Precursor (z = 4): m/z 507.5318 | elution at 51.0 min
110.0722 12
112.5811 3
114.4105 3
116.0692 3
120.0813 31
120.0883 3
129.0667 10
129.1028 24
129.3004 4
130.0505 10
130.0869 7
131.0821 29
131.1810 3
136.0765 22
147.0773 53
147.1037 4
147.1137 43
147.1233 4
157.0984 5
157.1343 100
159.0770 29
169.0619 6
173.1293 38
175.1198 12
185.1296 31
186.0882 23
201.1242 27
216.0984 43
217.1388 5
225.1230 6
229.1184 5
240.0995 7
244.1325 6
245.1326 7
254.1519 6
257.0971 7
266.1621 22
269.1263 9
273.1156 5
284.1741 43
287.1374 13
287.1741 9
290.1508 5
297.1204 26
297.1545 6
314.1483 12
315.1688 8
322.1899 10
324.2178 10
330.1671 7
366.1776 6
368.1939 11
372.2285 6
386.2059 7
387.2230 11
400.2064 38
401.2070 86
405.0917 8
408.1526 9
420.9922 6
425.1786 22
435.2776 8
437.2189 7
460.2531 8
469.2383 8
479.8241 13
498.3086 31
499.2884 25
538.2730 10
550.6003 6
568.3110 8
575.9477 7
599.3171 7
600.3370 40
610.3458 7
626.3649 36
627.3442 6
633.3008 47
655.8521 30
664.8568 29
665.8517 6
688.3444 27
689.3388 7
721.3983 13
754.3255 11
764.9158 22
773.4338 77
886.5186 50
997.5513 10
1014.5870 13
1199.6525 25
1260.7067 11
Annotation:
| m/z | ion |
|---|---|
| 147.1137 | y1+ |
| 284.1741 | y2+ |
| 498.3086 | y4+ |
| 626.3649 | y5+ |
| 773.4338 | y6+ |
| 387.2230 | y6++ |
| 886.5186 | y7+ |
| 1014.5870 | y8+ |
| 1199.6525 | y10+ |
| 600.3370 | y10++ |
| 664.8568 | y11++ |
| 721.3983 | y12++ |
| 764.9158 | y13++ |
| 185.1296 | b2+ |
| 499.2884 | b6+ |
| 129.1028 | y1-H2O+ |
| 130.0869 | y1-NH3+ |
| 266.1621 | y2-H2O+ |
| 997.5513 | y8-NH3+ |
| 655.8521 | y11-H2O++ |
| 254.1519 | b3-H2O+ |
| 568.3110 | b7-H2O+ |
| 157.1343 | a2+ |
| 129.0667 | AG internal |
| 131.0821 | SA-CO internal |
| 157.0984 | GV internal |
| 159.0770 | SA internal |
| 173.1293 | IS-CO internal |
| 186.0882 | GQ internal |
| 201.1242 | IS internal |
| 216.0984 | SAG internal |
| 244.1325 | GVS internal |
| 314.1483 | GQQ internal |
| 315.1688 | SAGV internal |
| 330.1671 | SLE internal |
| 110.0722 | immonium H |
| 120.0813 | immonium F |
First choice: AISAGVSLEGQQLFQTIHK
Assignment confidence: 0.99
Theoretical neutral mass: 2026.0847 Da | Precursor error: +6.6 ppm | Explained intensity: 60% | Protein's organism: Homo sapiens

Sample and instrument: Biological source: Homo sapiens. Fragmentation: HCD.